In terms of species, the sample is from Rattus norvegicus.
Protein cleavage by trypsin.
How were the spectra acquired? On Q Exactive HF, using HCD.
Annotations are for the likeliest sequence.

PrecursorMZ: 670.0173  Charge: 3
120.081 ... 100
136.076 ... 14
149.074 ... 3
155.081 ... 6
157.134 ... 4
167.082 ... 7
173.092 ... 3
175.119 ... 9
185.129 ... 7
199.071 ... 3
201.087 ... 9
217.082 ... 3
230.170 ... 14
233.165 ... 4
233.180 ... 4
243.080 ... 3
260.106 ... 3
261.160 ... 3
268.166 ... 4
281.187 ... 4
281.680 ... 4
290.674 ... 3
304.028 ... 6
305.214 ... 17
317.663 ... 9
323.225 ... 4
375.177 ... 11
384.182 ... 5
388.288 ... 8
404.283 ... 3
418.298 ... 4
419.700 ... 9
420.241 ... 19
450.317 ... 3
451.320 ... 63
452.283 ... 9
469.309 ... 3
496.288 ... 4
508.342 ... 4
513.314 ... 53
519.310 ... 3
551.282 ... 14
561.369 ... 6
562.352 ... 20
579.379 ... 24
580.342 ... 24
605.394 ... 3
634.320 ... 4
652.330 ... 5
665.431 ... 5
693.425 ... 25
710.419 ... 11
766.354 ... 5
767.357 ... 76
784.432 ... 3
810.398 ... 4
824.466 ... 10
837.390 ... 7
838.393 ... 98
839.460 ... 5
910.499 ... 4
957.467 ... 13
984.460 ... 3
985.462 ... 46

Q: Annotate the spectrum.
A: 451.320 [y1 +K[+304.2071]]; 579.379 [y2 +Q]; 710.419 [y3 +M]; 839.460 [y4 +E]; 910.499 [y5 +A]; 420.241 [b1 +[+304.2071]-D]; 551.282 [b2 +M]; 652.330 [b3 +T]; 767.357 [b4 +D]; 838.393 [b5 +A]; 985.462 [b6 +F]; 561.369 [y2-18]; 562.352 [y2-17]; 281.680 [y2-17(2+)]; 634.320 [b3-18]; 810.398 [a5]; 957.467 [a6]; 157.134 [internal LA-28]; 173.092 [internal AE-28]; 185.129 [internal LA]; 199.071 [internal TD-18]; 201.087 [internal AE]; 217.082 [internal TD]; 233.165 [internal FL-28]; 260.106 [internal MQ]; 261.160 [internal FL]; 120.081 [immonium F]; 305.214 [whole tag]

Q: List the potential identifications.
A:
#1 [+304.2071]-DMTDAFLAEMQK[+304.2071] (99%)